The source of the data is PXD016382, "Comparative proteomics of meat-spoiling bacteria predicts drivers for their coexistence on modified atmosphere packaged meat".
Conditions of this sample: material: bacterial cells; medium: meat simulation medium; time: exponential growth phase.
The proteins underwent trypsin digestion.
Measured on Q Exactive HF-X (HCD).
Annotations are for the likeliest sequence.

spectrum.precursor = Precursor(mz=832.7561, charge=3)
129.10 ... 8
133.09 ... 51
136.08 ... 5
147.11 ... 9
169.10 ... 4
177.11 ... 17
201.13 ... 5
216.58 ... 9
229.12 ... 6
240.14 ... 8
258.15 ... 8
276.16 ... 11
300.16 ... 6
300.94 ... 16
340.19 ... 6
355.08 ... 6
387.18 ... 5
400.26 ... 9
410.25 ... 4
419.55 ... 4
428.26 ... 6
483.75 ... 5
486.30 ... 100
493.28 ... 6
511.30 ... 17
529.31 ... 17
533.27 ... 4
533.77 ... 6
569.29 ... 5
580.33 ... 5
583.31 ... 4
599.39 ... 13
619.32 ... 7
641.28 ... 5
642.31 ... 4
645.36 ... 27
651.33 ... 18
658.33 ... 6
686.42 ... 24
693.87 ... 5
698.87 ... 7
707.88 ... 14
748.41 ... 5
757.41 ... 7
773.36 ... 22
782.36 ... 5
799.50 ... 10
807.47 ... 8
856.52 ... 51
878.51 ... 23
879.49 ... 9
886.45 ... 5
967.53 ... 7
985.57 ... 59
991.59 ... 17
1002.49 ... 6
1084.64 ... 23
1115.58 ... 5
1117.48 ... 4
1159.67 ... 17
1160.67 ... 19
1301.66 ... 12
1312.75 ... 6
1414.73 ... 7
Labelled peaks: 147.11 y1 +K, 807.47 y7, 878.51 y8 +A, 991.59 y9 +I, 782.36 b7, 1117.48 b10 +YGD, 129.10 y1-H2O, 136.08 immonium Y
Possible peptides: {"MVHN(+0.98)GIEYGDM(+15.99)QLIAEAYALLK": "80%"}
Measured neutral mass: 2495.246 Da